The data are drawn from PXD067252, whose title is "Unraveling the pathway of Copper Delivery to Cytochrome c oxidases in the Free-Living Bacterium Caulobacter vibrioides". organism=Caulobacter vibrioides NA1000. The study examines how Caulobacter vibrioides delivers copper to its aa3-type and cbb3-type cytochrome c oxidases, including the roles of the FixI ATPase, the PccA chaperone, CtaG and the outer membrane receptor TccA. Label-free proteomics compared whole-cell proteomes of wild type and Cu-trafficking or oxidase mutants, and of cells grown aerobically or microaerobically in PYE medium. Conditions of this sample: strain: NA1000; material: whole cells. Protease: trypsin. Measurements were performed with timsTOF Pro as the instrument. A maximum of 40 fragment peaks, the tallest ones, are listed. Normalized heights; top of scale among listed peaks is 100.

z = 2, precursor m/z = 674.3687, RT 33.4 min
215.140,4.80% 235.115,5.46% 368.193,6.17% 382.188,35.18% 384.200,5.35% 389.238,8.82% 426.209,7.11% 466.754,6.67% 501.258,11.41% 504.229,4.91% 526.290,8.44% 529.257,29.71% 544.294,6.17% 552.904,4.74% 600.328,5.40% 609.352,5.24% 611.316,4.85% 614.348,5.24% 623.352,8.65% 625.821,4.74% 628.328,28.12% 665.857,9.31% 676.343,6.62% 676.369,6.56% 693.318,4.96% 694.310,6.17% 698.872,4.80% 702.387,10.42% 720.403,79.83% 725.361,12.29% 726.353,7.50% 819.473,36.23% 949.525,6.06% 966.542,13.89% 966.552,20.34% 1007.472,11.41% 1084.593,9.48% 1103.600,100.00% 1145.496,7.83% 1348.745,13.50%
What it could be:
- MIHFVPPHLEK 0.99
Mods: none; Molecular formula: C64H98N16O14S; Mass error: +4.4 ppm; Explained intensity: 65%; Backbone bonds with an ion: 6 of 10; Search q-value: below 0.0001; Source protein: Citrate lyase beta subunit (CCNA_03094, A0A0H3CAR4); Protein positions: 32-42; Precursor neutral mass: 1346.723 Da
Matched peaks: y_3 +LEK = 389.238, y_5 +PH = 623.352, y_6 +P = 720.403, y_7 +V = 819.473, y_8 +F = 966.542, y_9 +H = 1103.600, b_3 +MIH = 382.188, b_4 +F = 529.257, b_5 +V = 628.328, y_6-18 = 702.387, y_10-17(2+) = 600.328, prec-17(2+) = 665.857, internal-HFV = 384.200